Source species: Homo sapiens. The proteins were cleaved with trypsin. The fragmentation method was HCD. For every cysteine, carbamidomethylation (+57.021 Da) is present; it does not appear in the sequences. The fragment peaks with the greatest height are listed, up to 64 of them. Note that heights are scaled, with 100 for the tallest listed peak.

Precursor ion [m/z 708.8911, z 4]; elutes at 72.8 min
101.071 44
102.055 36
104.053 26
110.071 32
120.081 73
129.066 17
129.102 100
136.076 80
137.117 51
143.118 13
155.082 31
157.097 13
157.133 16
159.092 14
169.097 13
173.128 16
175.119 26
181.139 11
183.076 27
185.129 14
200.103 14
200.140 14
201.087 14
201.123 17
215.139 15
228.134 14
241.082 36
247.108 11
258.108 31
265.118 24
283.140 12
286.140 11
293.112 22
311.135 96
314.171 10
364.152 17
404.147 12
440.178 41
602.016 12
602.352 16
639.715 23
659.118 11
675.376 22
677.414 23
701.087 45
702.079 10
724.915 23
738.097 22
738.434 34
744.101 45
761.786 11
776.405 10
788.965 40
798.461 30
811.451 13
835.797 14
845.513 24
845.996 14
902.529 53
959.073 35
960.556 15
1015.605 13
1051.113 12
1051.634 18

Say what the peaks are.
mz,ion
175.12,y1
675.38,y11++
724.92,y12++
788.97,y13++
845.51,y14++
902.53,y15++
602.02,y15+++
959.07,y16++
639.72,y16+++
1015.61,y17++
677.41,y17+++
1051.11,y18++
701.09,y18+++
744.10,y19+++
798.46,y20+++
183.08,b2
311.14,b3
440.18,b4
155.08,a2
283.14,a3
157.13,internal AL-CO
185.13,internal AL
200.10,internal AQ
200.14,internal LN-CO
201.09,internal EA
228.13,internal LN
247.11,internal TY-H2O
258.11,internal QE
265.12,internal TY
293.11,internal EY
314.17,internal EAL
364.15,internal YEA
101.07,imm Q
102.06,imm E
136.08,imm Y
602.35,y15+++ iso1

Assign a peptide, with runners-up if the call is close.
(-17.03)-QAQEYEALLNIKVKLEAEIATYRR [almost certain]

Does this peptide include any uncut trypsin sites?
The sequence shows 3: after K12, K14 and R23.

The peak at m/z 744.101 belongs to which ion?
It is y19+++ at m/z 744.101: the last 19 residues (EALLNIKVKLEAEIATYRR), charge 3+.

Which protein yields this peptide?
Keratin, type I cytoskeletal 18 (KRT18, P05783), residues 359 to 382.

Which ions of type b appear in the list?
b2, b3 and b4.